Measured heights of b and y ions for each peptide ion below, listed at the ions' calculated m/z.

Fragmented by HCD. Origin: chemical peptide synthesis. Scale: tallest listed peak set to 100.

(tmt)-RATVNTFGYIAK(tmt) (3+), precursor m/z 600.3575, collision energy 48
193.639 5 = b1^2+
279.682 7 = b3^2+
329.216 5 = b4^2+
376.276 51 = y1
386.237 30 = b5^2+
436.761 17 = b6^2+
447.313 100 = y2
457.308 4 = b2
510.295 5 = b7^2+
538.806 11 = b8^2+
558.356 5 = b3
560.397 28 = y3
657.424 8 = b4
723.460 4 = y4
771.467 16 = b5
780.482 8 = y5
872.515 7 = b6
927.550 2 = y6
1019.584 2 = b7
1076.605 6 = b8

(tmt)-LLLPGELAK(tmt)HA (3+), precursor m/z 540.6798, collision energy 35
227.114 50 = y2
292.690 12 = y3^2+
328.208 15 = y4^2+
343.254 18 = b1
384.750 22 = y5^2+
456.338 48 = b2
526.309 23 = y8^2+
569.422 100 = b3
582.851 3 = y9^2+
584.372 27 = y3
655.409 30 = y4
697.463 74 = b9^2+
723.497 20 = b5
768.493 10 = y5
852.539 47 = b6
954.557 4 = y7
965.623 7 = b7
1036.660 3 = b8
1051.610 11 = y8

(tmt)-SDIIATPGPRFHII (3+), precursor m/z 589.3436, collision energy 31
132.102 2 = y1
245.186 11 = y2
382.245 1 = y3
432.229 8 = b2
468.774 24 = y8^2+
519.298 4 = y9^2+
545.313 36 = b3
554.817 1 = y10^2+
619.359 2 = b10^2+
658.397 28 = b4
692.893 12 = b11^2+
729.434 32 = b5
761.422 100 = b12^2+
782.467 3 = y6
817.964 4 = b13^2+
830.482 12 = b6
839.489 5 = y7
936.541 34 = y8
1037.589 3 = y9
1108.626 2 = y10

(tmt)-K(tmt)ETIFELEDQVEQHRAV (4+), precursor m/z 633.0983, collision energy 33
118.086 1 = y1
241.645 3 = y4^2+
345.224 8 = y3
358.739 2 = b2^2+
361.184 5 = y9^3+
370.196 2 = y6^2+
409.263 7 = b3^2+
419.730 3 = y7^2+
465.805 27 = b4^2+
482.283 16 = y4
539.339 32 = b5^2+
603.860 100 = b6^2+
610.342 18 = y5
660.402 39 = b7^2+
724.924 29 = b8^2+
739.385 34 = y6
782.437 46 = b9^2+
838.453 14 = y7
846.466 14 = b10^2+
966.512 3 = y8
1081.538 4 = y9
1206.714 2 = b6
1210.581 2 = y10